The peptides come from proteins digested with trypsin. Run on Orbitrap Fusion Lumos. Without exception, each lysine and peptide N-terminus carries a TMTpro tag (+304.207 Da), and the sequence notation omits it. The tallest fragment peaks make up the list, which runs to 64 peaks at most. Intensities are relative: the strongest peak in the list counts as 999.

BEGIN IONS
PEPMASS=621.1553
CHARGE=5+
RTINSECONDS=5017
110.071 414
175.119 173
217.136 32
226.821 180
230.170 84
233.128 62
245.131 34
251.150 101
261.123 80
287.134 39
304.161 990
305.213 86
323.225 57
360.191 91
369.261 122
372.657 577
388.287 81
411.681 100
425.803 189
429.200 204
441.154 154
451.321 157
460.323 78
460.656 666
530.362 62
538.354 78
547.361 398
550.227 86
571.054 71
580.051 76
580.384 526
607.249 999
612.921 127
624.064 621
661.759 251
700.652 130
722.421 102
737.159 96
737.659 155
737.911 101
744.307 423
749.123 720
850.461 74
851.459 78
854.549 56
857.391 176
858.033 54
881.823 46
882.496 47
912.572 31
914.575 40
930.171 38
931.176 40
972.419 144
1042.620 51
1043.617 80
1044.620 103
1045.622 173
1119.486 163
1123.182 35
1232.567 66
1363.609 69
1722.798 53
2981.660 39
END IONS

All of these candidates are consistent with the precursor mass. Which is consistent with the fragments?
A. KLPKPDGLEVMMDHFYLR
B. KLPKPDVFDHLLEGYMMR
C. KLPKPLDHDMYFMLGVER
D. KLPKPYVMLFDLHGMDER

Option D: KLPKPYVMLFDLHGMDER. In terms of matched b and y ions, the counts are 5 for A, 6 for B, 8 for C and 22 for D.

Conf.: confident, 99%
Peaks accounted for: 110.071 = immonium H | 175.119 = y1 | 217.136 = ML-CO internal | 233.128 = PY-CO internal | 245.131 = ML internal | 251.150 = LH internal | 261.123 = PY internal | 287.134 = y2-NH3 | 304.161 = y2 | 305.213 = whole tag | 360.191 = PYV internal | 369.261 = b1 2+ | 372.657 = y6 2+ | 425.803 = b2 2+ | 429.200 = y7 2+ | 441.154 = HGMD internal | 460.656 = b4 3+ | 530.362 = PK internal | 547.361 = b6 3+ | 550.227 = y4 | 580.384 = b7 3+ | 607.249 = y5 | 624.064 = b8 3+ | 661.759 = b9 3+ | 744.307 = y6 | 749.123 = b11 3+ | 857.391 = y7 | 972.419 = y8 | 1119.486 = y9 | 1123.182 = b11 2+ | 1232.567 = y10 | 1363.609 = y11 | 1722.798 = y14